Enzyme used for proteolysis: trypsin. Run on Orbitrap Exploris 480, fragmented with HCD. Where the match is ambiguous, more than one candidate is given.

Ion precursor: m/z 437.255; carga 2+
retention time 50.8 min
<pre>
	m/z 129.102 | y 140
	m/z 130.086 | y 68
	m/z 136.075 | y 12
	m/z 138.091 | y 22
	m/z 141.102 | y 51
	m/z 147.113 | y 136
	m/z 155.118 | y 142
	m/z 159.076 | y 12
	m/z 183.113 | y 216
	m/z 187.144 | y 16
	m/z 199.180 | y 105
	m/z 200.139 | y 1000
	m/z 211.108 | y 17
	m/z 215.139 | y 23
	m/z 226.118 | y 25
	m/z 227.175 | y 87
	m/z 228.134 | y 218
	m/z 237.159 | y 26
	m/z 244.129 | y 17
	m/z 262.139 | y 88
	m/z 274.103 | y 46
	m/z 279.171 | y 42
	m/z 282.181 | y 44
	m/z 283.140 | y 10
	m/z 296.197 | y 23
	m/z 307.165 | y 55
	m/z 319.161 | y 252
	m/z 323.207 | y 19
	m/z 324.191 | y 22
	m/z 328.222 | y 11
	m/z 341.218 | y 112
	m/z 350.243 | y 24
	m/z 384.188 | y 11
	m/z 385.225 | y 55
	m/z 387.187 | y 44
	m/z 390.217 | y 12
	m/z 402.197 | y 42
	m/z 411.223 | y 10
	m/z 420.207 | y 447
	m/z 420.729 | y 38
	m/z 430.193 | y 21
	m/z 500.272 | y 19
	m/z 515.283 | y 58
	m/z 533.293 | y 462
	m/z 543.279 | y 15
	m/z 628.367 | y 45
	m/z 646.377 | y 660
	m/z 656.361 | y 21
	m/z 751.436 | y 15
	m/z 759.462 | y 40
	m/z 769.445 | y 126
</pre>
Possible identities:
* NLLLTGDK 0.99
Modified residues: none
Calculated monoisotopic mass: 872.4967 Da
Matched intensity: 80%
Bond coverage: 7 of 7
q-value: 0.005
Peptide ends: one end was not made by the enzyme
Order not fixed by the main ion series: none
Labelled peaks: 200.139 [a2] | 646.377 [y6] | 533.293 [y5] | 420.207 [y4] | 319.161 [y3] | 228.134 [b2] | 129.102 [y1-H2O] | 147.113 [y1] | 341.218 [b3] | 199.180 [LL-CO internal] | 262.139 [y2] | 227.175 [LL internal] | 130.086 [y1-NH3] | 515.283 [y5-H2O] | 274.103 [TGD internal] | 628.367 [y6-H2O] | 387.187 [LTGD internal] | 402.197 [y4-H2O] | 759.462 [y7] | 215.139 [LT internal] | 324.191 [b3-NH3] | 323.207 [b3-H2O] | 244.129 [y2-H2O] | 211.108 [b2-NH3] | 187.144 [LT-CO internal] | 159.076 [TG internal] | 328.222 [LLT internal]